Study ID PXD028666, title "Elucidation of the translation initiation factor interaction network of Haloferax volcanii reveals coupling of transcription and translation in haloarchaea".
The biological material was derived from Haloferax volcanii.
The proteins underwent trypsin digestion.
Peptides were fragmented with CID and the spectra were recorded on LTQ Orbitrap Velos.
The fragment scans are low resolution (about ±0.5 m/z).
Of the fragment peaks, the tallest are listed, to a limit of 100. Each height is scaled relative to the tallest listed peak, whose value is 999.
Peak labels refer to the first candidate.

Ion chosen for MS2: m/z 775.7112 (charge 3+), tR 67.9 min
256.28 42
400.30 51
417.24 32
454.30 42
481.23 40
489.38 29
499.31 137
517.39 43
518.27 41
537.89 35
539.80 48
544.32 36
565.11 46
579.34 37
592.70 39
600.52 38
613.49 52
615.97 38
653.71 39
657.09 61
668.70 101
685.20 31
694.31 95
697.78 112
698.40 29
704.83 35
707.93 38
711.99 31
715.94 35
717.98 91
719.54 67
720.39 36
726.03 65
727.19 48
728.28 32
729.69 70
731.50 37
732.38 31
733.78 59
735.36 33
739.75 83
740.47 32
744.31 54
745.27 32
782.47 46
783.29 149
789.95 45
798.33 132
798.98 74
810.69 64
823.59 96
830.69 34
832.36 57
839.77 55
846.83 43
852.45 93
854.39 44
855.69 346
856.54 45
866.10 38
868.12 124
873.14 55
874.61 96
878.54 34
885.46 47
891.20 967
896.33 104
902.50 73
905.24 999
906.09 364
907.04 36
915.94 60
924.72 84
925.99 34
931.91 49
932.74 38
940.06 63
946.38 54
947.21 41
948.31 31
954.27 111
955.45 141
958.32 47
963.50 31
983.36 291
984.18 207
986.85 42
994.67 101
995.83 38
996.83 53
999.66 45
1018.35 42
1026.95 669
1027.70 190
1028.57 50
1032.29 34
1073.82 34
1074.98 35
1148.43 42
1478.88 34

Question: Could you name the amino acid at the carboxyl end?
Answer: K, that is, lysine.

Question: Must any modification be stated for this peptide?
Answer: Yes, report oxidation on M13.

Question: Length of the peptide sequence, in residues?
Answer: 23 residues long.

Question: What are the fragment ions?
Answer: y13++ = 697.78; y15++ = 798.33; y16++ = 855.69; y17++ = 905.24; y18++ = 954.27; y19++ = 983.36; y20++ = 1026.95; b9 = 832.36; b15++ = 739.75; b6-H2O = 499.31; y17-H2O++ or y17-NH3++ = 896.33

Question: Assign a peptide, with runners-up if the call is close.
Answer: SGESGVVDTVTLM[Oxidation]EGEDGSKLAK
Assignment confidence: 0.99

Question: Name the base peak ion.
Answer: The annotation at m/z 905.24 is y17++, which stands for the last 17 residues (VDTVTLMEGEDGSKLAK), charge 2+.

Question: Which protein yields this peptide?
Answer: DNA-directed RNA polymerase subunit beta (C5NSD6), residues 331 to 353 (shared; other genes: 2).

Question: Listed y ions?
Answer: y13, y15, y16, y17, y18, y19 and y20.